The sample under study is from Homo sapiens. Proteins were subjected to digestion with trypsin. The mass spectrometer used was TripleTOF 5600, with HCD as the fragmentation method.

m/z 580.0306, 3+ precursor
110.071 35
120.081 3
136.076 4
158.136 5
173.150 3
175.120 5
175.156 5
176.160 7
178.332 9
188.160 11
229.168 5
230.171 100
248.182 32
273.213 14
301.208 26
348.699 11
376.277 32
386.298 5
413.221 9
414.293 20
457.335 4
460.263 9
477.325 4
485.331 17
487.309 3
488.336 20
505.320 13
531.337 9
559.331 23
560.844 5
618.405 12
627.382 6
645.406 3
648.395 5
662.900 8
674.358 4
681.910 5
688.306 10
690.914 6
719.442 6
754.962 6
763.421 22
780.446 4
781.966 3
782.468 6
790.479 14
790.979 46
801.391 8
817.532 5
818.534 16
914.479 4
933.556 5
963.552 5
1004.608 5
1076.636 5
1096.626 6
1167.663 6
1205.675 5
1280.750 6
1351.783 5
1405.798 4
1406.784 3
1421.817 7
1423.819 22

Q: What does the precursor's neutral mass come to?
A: Taking the proton mass 1.00728 off the m/z and then multiplying by 3 gives 1737.070 Da.

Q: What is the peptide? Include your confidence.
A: (tmt)-ALAYDK(tmt)LEK(tmt)
Est. probability: 99%

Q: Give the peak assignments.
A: immonium Y (136.076), tag ion (230.171), a1 (273.213), b1 (301.208), y1 (376.277), a2 (386.298), b2 (414.293), a3 (457.335), b3 (485.331), y2-18 (487.309), y4^2+ (488.336), y2 (505.320), b6^2+ (560.844), y3 (618.405), y6^2+ (627.382), b4 (648.395), y7^2+ (662.900), b8^2+ (681.910), y8^2+ (719.442), b5 (763.421)

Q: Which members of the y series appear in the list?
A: y1, y2, y3, y4, y6, y7 and y8.